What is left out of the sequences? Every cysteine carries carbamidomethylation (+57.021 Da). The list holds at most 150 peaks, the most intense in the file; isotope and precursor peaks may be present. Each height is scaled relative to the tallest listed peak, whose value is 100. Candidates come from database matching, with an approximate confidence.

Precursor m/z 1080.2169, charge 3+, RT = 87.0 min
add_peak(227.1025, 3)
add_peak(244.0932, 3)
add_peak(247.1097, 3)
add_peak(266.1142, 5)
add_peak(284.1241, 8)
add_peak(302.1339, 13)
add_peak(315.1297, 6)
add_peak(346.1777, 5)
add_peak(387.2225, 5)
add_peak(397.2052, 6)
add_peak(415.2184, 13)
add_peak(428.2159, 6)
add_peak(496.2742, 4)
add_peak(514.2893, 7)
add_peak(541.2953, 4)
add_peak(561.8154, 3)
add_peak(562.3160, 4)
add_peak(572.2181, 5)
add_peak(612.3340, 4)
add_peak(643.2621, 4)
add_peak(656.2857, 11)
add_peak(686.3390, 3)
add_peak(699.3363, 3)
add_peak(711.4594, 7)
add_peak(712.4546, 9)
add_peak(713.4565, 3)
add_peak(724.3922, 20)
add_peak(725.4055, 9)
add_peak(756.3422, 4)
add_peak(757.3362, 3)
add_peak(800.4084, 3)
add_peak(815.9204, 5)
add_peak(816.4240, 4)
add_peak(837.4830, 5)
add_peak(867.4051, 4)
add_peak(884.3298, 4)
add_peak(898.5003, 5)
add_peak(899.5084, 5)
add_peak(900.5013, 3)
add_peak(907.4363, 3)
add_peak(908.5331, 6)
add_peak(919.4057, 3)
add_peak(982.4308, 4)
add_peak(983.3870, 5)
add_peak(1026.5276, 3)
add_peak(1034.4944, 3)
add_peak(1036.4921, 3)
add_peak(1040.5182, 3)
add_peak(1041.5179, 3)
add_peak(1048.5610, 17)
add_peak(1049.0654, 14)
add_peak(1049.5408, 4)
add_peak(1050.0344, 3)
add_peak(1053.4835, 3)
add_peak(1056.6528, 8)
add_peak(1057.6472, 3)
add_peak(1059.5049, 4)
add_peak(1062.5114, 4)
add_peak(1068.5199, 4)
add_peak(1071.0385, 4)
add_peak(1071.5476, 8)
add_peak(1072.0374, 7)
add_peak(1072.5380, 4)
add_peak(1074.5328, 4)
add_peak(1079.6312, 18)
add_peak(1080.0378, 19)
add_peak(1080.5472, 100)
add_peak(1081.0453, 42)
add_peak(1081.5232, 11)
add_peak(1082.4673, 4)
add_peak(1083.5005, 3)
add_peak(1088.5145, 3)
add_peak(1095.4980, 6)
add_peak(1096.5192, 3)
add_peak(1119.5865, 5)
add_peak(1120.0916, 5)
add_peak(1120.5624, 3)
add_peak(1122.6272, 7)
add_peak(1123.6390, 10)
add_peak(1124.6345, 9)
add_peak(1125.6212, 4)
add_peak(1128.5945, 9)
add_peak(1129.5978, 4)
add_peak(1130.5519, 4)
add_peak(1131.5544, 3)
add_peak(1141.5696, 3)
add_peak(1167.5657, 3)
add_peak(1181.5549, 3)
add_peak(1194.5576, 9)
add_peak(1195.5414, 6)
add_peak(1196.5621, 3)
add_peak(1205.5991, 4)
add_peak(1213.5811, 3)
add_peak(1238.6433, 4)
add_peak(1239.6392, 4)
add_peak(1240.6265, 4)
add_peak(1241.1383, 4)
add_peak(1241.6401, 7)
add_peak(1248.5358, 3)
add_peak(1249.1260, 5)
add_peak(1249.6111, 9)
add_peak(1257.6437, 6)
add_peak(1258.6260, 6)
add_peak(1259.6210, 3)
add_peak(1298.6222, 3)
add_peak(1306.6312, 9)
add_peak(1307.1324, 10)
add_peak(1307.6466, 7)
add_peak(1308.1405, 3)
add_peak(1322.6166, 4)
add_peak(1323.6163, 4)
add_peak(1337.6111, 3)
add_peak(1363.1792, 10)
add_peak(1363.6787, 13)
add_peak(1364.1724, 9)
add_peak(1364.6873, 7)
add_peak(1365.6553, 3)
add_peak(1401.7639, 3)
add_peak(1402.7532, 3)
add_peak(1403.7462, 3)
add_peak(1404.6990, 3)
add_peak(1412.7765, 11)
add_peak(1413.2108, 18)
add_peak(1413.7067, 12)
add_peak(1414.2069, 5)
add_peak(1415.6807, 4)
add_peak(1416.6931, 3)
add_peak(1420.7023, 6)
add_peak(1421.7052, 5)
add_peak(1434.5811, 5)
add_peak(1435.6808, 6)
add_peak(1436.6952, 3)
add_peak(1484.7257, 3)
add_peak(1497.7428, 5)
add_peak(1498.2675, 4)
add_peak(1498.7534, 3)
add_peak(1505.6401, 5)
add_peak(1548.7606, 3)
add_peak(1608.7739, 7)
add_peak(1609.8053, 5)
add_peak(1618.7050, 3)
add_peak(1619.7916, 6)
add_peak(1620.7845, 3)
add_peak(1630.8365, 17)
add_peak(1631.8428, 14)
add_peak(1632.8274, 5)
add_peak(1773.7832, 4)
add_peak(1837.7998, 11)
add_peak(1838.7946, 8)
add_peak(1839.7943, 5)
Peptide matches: {"(+42.01)-TTGIVLDSGDGVTHNVPIYEGYALPHAIMR": "80%"}
Observed mass: 3237.629 Da
Labelled peaks: 724.3922 y(6), 837.4830 y(7), 1128.5945 y(10), 1257.6437 y(11), 1420.7023 y(12), 1630.8365 y(14), 815.9204 y(14)^2, 1041.5179 y(18)^2, 1119.5865 y(20)^2, 1205.5991 y(22)^2, 1249.1260 y(23)^2, 1363.1792 y(25)^2, 1497.7428 y(28)^2, 302.1339 b(3), 415.2184 b(4), 514.2893 b(5), 1258.6260 b(13), 1608.7739 b(16), 1306.6312 b(25)^2, 1239.6392 y(11)-H2O, 227.1025 b(2)-H2O, 284.1241 b(3)-H2O, 397.2052 b(4)-H2O, 496.2742 b(5)-H2O, 1240.6265 b(13)-H2O, 1249.6111 b(24)-NH3^2, 387.2225 a(4), 1074.5328 parent-NH3^3, 816.4240 y(14)^2+i, 1120.0916 y(20)^2+i, 1129.5978 y(10)+i, 1259.6210 b(13)+i, 1307.1324 b(25)^2+i, 1363.6787 y(25)^2+i, 1364.1724 y(25)^2+2i, 1421.7052 y(12)+i, 1631.8428 y(14)+i

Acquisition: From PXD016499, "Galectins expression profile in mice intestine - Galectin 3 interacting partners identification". organism=Mus musculus. Recorded for this sample: strain: C57BL/6; material: jejunum enterocytes. Peptides were generated by digestion with trypsin. Fragmentation by HCD.